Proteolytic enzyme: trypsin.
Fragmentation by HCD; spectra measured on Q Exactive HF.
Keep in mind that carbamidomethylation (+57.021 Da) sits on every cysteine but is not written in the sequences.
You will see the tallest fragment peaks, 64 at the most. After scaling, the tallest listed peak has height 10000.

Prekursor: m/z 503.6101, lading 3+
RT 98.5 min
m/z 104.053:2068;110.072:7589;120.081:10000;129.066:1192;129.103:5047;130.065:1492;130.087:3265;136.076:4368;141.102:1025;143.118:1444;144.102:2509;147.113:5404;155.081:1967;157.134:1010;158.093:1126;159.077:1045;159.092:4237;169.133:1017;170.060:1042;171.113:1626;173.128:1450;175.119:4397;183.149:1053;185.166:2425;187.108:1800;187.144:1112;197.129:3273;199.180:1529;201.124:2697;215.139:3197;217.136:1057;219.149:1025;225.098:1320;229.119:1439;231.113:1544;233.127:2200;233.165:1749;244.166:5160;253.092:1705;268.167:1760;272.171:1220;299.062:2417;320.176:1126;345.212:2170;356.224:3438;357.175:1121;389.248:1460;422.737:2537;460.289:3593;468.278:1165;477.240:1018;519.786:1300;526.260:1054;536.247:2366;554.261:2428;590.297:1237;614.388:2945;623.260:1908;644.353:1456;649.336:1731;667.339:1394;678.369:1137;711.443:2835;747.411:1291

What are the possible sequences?
  ISEHSLMPGLVTPK [firm]

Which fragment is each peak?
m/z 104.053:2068 immonium M;110.072:7589 immonium H;120.081:10000 ?;129.066:1192 ?;129.103:5047 y1-H2O;130.065:1492 ?;130.087:3265 y1-NH3;136.076:4368 ?;141.102:1025 ?;143.118:1444 ?;144.102:2509 ?;147.113:5404 y1;155.081:1967 ?;157.134:1010 ?;158.093:1126 ?;159.077:1045 ?;159.092:4237 ?;169.133:1017 ?;170.060:1042 ?;171.113:1626 ?;173.128:1450 a2;175.119:4397 ?;183.149:1053 ?;185.166:2425 ?;187.108:1800 ?;187.144:1112 ?;197.129:3273 ?;199.180:1529 ?;201.124:2697 b2;215.139:3197 ?;217.136:1057 ?;219.149:1025 ?;225.098:1320 ?;229.119:1439 ?;231.113:1544 ?;233.127:2200 ?;233.165:1749 ?;244.166:5160 y2;253.092:1705 ?;268.167:1760 int PGL;272.171:1220 ?;299.062:2417 ?;320.176:1126 ?;345.212:2170 y3;356.224:3438 y7++;357.175:1121 ?;389.248:1460 ?;422.737:2537 ?;460.289:3593 ?;468.278:1165 ?;477.240:1018 ?;519.786:1300 ?;526.260:1054 a5;536.247:2366 b5-H2O;554.261:2428 b5;590.297:1237 ?;614.388:2945 y6;623.260:1908 ?;644.353:1456 ?;649.336:1731 b6-H2O;667.339:1394 b6;678.369:1137 ?;711.443:2835 y7;747.411:1291 ?

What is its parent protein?
Chitin synthase (gpaa-1, Q95X60, Caenorhabditis elegans), residues 69 to 82.

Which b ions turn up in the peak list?
b2, b5 and b6.